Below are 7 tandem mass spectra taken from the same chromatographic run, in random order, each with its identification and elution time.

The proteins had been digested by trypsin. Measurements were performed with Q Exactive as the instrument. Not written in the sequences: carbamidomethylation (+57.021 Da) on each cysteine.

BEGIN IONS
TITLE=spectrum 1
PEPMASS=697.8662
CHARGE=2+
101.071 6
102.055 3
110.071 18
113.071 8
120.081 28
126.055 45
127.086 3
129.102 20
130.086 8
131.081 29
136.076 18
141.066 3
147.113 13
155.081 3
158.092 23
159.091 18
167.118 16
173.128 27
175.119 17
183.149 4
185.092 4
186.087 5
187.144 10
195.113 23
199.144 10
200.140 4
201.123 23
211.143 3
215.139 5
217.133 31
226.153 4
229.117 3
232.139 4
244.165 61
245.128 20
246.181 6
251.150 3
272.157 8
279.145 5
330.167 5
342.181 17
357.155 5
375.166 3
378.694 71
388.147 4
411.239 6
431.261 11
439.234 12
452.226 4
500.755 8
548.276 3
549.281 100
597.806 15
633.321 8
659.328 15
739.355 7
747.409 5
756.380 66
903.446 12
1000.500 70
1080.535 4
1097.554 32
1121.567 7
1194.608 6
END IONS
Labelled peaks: y1 +R 175.119, y5 659.328, y6 +P 756.380, y6++ 378.694, y7 +F 903.446, y7++ 452.226, y8 +P 1000.500, y8++ 500.755, y9 +P 1097.554, y9++ 549.281, y10 +P 1194.608, y10++ 597.806, b2 +SL 201.123, y1-NH3 158.092, y6-NH3 739.355, y9-NH3 1080.535, a2 173.128, PP-CO internal 167.118, LP-CO internal 183.149, PP internal 195.113, LP internal 211.143, PF-CO internal 217.133, PF internal 245.128, PPF internal 342.181, PPPF internal 439.234, Imm-F 120.081
Interpretation: SLPPPFPPCNLR [very strong]
Recorded at 15.0 min

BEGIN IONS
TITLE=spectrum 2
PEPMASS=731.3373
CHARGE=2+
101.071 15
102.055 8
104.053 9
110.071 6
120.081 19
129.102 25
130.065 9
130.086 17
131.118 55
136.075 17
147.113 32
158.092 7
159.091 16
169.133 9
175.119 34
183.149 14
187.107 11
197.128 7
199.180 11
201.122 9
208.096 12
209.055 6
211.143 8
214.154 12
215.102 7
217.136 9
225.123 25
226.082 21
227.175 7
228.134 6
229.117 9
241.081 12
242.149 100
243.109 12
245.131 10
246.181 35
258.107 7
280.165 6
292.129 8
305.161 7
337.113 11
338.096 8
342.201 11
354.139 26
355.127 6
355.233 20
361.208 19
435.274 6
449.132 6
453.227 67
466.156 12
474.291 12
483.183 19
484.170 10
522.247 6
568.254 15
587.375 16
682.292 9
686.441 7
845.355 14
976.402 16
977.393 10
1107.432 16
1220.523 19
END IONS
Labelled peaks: y1 +R 175.119, y3 +MF 453.227, y4 +N[Deamidated] 568.254, y5 +N 682.292, y6 +Y 845.355, y7 +M 976.402, y8 +M 1107.432, y9 +L 1220.523, b2 +LQ 242.149, b3 +L 355.233, y1-NH3 158.092, y2-NH3 305.161, b2-NH3 225.123, a2 214.154, LM-CO internal 217.136, LM internal 245.131, Imm-Q 101.071, Imm-M 104.053, Imm-F 120.081, Imm-Y 136.075
Interpretation: LQLMMYNN[Deamidated]MFR [very strong]
Recorded at 16.7 min

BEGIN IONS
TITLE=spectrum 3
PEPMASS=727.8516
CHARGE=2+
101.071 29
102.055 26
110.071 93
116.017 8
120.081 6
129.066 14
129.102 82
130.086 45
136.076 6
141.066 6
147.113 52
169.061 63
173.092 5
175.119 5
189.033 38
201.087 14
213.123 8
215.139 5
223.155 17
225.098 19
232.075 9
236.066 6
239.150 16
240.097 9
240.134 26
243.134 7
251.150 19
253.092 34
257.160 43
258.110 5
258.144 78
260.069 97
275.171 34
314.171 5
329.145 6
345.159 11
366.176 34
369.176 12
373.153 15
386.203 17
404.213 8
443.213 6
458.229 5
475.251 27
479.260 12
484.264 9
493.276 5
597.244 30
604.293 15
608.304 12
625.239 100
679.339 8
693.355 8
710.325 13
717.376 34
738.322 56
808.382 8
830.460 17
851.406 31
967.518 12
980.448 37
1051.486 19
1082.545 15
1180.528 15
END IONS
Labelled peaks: y1 +K 147.113, y2 +Q 275.171, y3 +E 404.213, y4 +A 475.251, y5 +E 604.293, y6 +L 717.376, y7 +I 830.460, y8 +H 967.518, y8++ 484.264, y9 +D 1082.545, b1 +[Formyl]-C 189.033, b2 +A 260.069, b3 +I 373.153, b5 +DH 625.239, b6 +I 738.322, b7 +L 851.406, b8 +E 980.448, b9 +A 1051.486, b10 +E 1180.528, y1-H2O 129.102, y1-NH3 130.086, y2-H2O 257.160, y2-NH3 258.144, y3-H2O 386.203, a2 232.075, a3 345.159, a5 597.244, a6 710.325, EA-CO internal 173.092, EA internal 201.087, LE-CO internal 215.139, HI-CO internal 223.155, DH-CO internal 225.098, EQ-H2O internal 240.097, LE internal 243.134, HI internal 251.150, DH internal 253.092, EQ internal 258.110, LEA internal 314.171, AEQ internal 329.145, IDH internal 366.176, LEAE internal 443.213, IDHI internal 479.260, HILE internal 493.276, Imm-Q 101.071, Imm-E 102.055, Imm-H 110.071
Interpretation: [Formyl]-CAIDHILEAEQK [strong]
Recorded at 15.5 min

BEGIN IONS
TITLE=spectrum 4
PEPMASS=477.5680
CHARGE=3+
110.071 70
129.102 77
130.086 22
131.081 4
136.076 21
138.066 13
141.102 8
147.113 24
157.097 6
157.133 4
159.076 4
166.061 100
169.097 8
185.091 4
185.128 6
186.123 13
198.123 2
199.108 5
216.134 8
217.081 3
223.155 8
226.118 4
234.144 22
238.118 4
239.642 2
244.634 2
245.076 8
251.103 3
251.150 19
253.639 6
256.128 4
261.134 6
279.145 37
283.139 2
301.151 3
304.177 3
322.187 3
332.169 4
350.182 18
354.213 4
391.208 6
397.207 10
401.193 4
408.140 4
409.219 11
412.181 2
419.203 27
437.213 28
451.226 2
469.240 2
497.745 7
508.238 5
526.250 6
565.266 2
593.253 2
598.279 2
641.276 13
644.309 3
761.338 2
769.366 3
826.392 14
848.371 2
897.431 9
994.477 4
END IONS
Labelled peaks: y1 +K 147.113, y2 +S 234.144, y3 +Y 397.207, y3++ 199.108, y4 +E 526.250, y5 +D 641.276, y6 +K 769.366, y7 +G 826.392, y8 +A 897.431, y9 +P 994.477, y9++ 497.745, b1 +[Formyl]-H 166.061, b2 +L 279.145, b3 +A 350.182, b4 +S 437.213, y1-H2O 129.102, y1-NH3 130.086, y2-H2O 216.134, y4-H2O 508.238, b2-H2O 261.134, b3-H2O 332.169, b4-H2O 419.203, b7-H2O 644.309, a1 138.066, a2 251.150, a3 322.187, a4 409.219, AS-CO internal 131.081, PA-CO internal 141.102, SP-CO internal 157.097, LA-CO internal 157.133, AS internal 159.076, PA internal 169.097, SP internal 185.091, LA internal 185.128, GK internal 186.123, DE-CO internal 217.081, PAG internal 226.118, ASP-H2O internal 238.118, DE internal 245.076, YS internal 251.103, ASP internal 256.128, GKD internal 301.151, PAGK internal 354.213, DEY internal 408.140, PAGKD internal 469.240, PAGKDE internal 598.279, Imm-H 110.071, Imm-Y 136.076
Interpretation: [Formyl]-HLASPAGKDEYSK [strong]
Recorded at 12.7 min

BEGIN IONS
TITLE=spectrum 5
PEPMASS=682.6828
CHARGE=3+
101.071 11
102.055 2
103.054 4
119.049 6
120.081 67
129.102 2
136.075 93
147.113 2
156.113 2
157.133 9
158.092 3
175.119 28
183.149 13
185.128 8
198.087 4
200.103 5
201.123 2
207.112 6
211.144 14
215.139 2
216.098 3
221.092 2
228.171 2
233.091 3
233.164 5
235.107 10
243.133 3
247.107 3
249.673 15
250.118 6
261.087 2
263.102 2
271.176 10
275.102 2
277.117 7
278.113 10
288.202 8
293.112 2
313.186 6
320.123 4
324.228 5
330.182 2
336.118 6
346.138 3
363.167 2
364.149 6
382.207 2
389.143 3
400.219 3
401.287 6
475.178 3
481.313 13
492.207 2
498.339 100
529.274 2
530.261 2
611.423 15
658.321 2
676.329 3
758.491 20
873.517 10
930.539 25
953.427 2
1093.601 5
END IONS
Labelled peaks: y1 +R 175.119, y2 +L 288.202, y3 +I 401.287, y4 +P 498.339, y4++ 249.673, y5 +I 611.423, y6 +F 758.491, y7 +D 873.517, y8 +G 930.539, y9 +Y 1093.601, b2 +LA 185.128, b3 +Q 313.186, b4 +S 400.219, b6 +FE 676.329, b8 +YN 953.427, y1-NH3 158.092, y2-NH3 271.176, y4-NH3 481.313, b4-H2O 382.207, b5-H2O 529.274, b5-NH3 530.261, b6-H2O 658.321, a2 157.133, IP-CO internal 183.149, QS-H2O internal 198.087, AQ internal 200.103, SF-CO internal 207.112, IP internal 211.144, QS internal 216.098, YG internal 221.092, SF internal 235.107, YN-CO internal 250.118, DF internal 263.102, EY-H2O internal 275.102, FE internal 277.117, YN internal 278.113, EY internal 293.112, GDF internal 320.123, IPI internal 324.228, YGD internal 336.118, SFE-H2O internal 346.138, QSF internal 363.167, SFE internal 364.149, QSFE internal 492.207, Imm-Q 101.071, Imm-E 102.055, Imm-F 120.081, Imm-Y 136.075
Interpretation: LAQSFEYNYGDFIPILR [very strong]
Recorded at 17.1 min

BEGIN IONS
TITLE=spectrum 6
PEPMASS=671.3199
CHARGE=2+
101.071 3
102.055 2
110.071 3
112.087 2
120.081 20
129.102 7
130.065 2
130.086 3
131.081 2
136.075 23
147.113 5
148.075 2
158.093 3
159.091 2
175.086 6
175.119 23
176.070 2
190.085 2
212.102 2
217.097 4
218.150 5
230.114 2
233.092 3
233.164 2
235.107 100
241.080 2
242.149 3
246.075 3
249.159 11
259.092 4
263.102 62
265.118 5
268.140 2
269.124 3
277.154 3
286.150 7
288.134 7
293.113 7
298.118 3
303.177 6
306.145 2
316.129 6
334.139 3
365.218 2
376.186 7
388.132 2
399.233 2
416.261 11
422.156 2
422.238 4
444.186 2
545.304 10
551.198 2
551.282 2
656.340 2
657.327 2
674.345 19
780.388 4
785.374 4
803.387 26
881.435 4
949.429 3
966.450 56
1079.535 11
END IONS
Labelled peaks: y1 +R 175.119, y2 +Q 303.177, y3 +L 416.261, y4 +E 545.304, y5 +E 674.345, y6 +E 803.387, y7 +Y 966.450, y8 +I 1079.535, b2 +DF 263.102, b3 +I 376.186, y1-NH3 158.093, y2-NH3 286.150, y3-NH3 399.233, y5-H2O 656.340, y6-H2O 785.374, y7-NH3 949.429, a2 235.107, EE-H2O internal 241.080, LQ internal 242.149, IY-CO internal 249.159, EE internal 259.092, YE-CO internal 265.118, IY internal 277.154, YE internal 293.113, EEE internal 388.132, YEE internal 422.156, YEEE internal 551.198, Imm-Q 101.071, Imm-E 102.055, Imm-R-NH3 112.087, Imm-F 120.081, Imm-Y 136.075
Interpretation: DFIYEEELQR [very strong]
Recorded at 15.5 min

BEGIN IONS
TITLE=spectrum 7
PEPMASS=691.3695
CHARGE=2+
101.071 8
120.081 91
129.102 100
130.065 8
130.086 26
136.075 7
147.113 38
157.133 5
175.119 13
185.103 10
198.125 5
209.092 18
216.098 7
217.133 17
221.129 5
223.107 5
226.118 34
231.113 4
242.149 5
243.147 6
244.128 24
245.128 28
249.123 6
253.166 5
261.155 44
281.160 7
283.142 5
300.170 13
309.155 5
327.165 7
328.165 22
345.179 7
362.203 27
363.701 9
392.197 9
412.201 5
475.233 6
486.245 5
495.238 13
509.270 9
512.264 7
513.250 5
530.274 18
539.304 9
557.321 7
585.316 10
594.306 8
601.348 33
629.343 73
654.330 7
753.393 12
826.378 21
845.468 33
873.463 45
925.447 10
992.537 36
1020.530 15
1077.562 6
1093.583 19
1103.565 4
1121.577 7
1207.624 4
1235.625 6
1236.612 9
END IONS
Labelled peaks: y1 +K 147.113, y2 +N 261.155, y3 +T 362.203, y4 +F 509.270, y6 +PF 753.393, b1 +[Formyl]-R 185.103, b4 +IMT 530.274, b5 +V 629.343, b6++ +P 363.701, b7 +F 873.463, b8 +F 1020.530, b9 +T 1121.577, b10 +N 1235.625, y1-H2O 129.102, y1-NH3 130.086, y2-H2O 243.147, y2-NH3 244.128, y3-NH3 345.179, b2-NH3 281.160, b3-NH3 412.201, b4-H2O 512.264, b4-NH3 513.250, b9-H2O 1103.565, a5 601.348, a7 845.468, a8 992.537, a9 1093.583, a10 1207.624, TN internal 216.098, PF-CO internal 217.133, FT-CO internal 221.129, FT-H2O internal 231.113, PF internal 245.128, FT internal 249.123, PFF internal 392.197, Imm-F 120.081
Interpretation: [Formyl]-RIMTVPFFTNK [strong]
Recorded at 16.2 min